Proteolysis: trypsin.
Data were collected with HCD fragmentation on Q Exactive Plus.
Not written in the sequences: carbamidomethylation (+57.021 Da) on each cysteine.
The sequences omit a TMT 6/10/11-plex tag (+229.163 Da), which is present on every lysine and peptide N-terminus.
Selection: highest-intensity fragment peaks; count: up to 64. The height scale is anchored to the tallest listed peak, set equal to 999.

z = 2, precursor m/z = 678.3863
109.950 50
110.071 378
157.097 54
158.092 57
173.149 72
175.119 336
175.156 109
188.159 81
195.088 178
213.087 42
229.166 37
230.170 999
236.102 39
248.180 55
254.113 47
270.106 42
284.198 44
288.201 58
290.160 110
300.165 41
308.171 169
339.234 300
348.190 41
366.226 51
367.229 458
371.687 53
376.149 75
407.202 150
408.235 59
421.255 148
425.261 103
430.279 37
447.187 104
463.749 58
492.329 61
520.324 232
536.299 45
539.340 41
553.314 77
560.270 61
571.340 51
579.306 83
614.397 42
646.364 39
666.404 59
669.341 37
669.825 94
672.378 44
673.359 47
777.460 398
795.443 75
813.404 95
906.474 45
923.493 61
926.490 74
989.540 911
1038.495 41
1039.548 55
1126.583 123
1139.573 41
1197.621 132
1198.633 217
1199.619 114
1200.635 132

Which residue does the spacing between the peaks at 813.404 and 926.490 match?
The residue matching the gap of 113.086 is leucine or isoleucine (L/I), residue mass 113.084.

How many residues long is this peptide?
Peptide length = 10 residues.

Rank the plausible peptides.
{"HPDYAILAAR": 0.99}

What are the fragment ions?
175.119 = y1; 430.279 = y4; 614.397 = y6; 777.460 = y7; 989.540 = y9; 367.229 = b1; 579.306 = b3; 813.404 = b5; 926.490 = b6; 463.749 = b6²⁺; 158.092 = y1-NH3; 300.165 = y3-NH3; 339.234 = a1; 213.087 = PD internal; 348.190 = YAI internal; 376.149 = PDY internal; 447.187 = PDYA internal; 560.270 = PDYAI internal; 110.071 = imm(H); 230.170 = intact tag

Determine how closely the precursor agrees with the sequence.
The deviation from the calculated m/z of 678.3853 is +1.5 ppm.

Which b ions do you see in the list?
b1, b3, b5 and b6.

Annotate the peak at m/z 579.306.
The peak at m/z 579.306 is the ion b3, which here means the first 3 residues (HPD), charge 1+.

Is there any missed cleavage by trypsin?
Missed sites: 0.